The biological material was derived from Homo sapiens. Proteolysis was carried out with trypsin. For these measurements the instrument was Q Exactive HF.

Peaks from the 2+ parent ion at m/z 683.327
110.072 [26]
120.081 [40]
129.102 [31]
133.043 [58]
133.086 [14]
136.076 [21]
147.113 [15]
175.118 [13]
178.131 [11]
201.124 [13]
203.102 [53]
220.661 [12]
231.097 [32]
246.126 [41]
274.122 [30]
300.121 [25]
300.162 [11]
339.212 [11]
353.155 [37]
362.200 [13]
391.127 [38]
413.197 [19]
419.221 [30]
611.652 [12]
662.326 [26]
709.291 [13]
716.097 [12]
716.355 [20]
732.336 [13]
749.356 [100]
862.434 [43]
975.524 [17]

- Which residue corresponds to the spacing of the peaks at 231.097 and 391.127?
  gap=160.030; residue=cysteine (C) with carbamidomethylation; residue mass=160.031

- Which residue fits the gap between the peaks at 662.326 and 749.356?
  gap=87.030; residue=serine (S); residue mass=87.032

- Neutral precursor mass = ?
  First m/z − 1.00728, then × 2: 1364.639 Da.

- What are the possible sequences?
  * TEC[+57.0215]LISGWGNTK (99%)

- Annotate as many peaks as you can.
  749.356: y7
133.043: Imm-C(cam)
203.102: a2
862.434: y8
246.126: internal C[+57.0215]L-28
391.127: b3
231.097: b2
129.102: y1-18
274.122: internal C[+57.0215]L
419.221: y4
662.326: y6
975.524: y9
147.113: y1
201.124: internal IS
362.200: y3
732.336: y7-17

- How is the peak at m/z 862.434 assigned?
  Peak at m/z 862.434, assigned y8: the last 8 residues (ISGWGNTK), charge 1+.

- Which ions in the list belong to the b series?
  b2 and b3.

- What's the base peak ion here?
  The peak at m/z 749.356 is assigned to y7, which represents the last 7 residues (SGWGNTK), charge 1+.